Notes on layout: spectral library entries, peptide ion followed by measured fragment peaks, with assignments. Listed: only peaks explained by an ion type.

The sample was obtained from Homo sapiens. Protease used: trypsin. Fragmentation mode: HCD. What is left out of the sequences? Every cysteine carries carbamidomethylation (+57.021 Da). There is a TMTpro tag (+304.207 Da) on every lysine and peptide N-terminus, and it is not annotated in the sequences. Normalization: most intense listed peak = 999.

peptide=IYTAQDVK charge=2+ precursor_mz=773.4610
136.076	73	imm. Y
244.092	80	internal QD
305.215	570	intact tag
390.305	534	a1+
418.299	999	b1+
451.321	693	y1+
550.389	633	y2+
581.362	454	b2+
647.407	56	y3-H2O+
654.414	57	a3+
664.397	80	b3-H2O+
665.415	310	y3+
682.410	390	b3+
735.441	75	b4-H2O+
753.446	279	b4+
776.449	131	y4-NH3+
793.473	223	y4+
864.510	222	y5+
881.507	194	b5+
965.558	214	y6+
996.532	646	b6+
1095.601	197	b7+
1128.625	300	y7+
Estimated probability: 0.99

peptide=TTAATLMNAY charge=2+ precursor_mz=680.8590
136.076	86	imm. Y
155.082	62	internal TA-H2O
158.092	202	internal NA-CO
173.092	22	internal TA
182.081	137	y1+
186.087	173	internal NA
187.144	58	internal TL-CO
215.139	32	internal TL
217.137	55	internal LM-CO
218.096	18	internal MN-CO
245.132	37	internal LM
246.091	182	internal MN
253.118	72	y2+
305.216	22	intact tag
317.128	74	internal MNA
349.151	16	y3-H2O+
350.134	26	y3-NH3+
359.176	35	internal LMN
406.263	120	b1+
489.300	52	b2-H2O+
507.311	180	b2+
550.352	53	a3+
560.337	43	b3-H2O+
578.348	490	b3+
621.391	40	a4+
649.385	681	b4+
722.438	71	a5+
732.422	952	b5-H2O+
750.432	999	b5+
835.522	64	a6+
845.506	219	b6-H2O+
863.516	338	b6+
994.556	45	b7+
Estimated probability: 0.99